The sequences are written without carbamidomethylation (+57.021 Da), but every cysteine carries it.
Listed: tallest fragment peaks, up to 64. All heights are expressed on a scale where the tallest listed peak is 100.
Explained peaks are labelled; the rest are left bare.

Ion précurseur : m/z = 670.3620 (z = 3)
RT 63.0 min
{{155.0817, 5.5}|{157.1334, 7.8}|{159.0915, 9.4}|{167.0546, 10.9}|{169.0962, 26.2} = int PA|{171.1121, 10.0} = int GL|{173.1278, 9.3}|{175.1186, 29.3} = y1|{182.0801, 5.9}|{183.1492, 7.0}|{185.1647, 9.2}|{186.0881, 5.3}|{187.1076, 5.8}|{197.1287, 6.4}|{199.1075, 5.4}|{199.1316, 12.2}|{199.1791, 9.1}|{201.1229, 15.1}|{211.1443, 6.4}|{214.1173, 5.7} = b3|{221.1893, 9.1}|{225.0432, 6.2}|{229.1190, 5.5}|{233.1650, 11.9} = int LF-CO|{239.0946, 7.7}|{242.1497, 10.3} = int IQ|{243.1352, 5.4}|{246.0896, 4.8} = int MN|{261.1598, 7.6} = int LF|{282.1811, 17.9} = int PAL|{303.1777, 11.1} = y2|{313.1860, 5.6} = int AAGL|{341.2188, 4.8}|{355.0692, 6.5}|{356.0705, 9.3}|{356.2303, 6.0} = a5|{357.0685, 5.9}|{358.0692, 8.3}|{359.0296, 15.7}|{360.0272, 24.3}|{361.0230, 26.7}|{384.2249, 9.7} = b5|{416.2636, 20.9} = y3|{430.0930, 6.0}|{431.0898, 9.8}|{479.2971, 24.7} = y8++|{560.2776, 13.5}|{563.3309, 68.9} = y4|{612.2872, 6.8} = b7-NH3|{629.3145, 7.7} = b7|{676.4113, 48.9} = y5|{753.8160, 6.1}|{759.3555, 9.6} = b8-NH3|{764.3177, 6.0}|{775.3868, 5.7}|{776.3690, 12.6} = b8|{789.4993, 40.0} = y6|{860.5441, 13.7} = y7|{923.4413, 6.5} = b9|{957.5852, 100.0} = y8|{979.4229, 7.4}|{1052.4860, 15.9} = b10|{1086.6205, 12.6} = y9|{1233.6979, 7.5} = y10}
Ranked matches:
  AAAGLMNFFEPALLFIQR 0.99
Modifications: none; Molecular formula: C95H145N23O23S; Theoretical neutral mass: 2008.0604 Da; Precursor error: +1.9 ppm; Cleavages seen: 13 of 17; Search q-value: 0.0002; Stretches of unproven order: G4-L5, M6-N7

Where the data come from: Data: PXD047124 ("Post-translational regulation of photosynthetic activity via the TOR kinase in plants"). This sample is of Nicotiana benthamiana origin. Sample conditions: material: leaf; treatment: biotin labelling; time: 30 min; extract: streptavidin enrichment of biotinylated proteins. Proteins were subjected to digestion with trypsin. Precursors were fragmented using HCD; instrument: Q Exactive.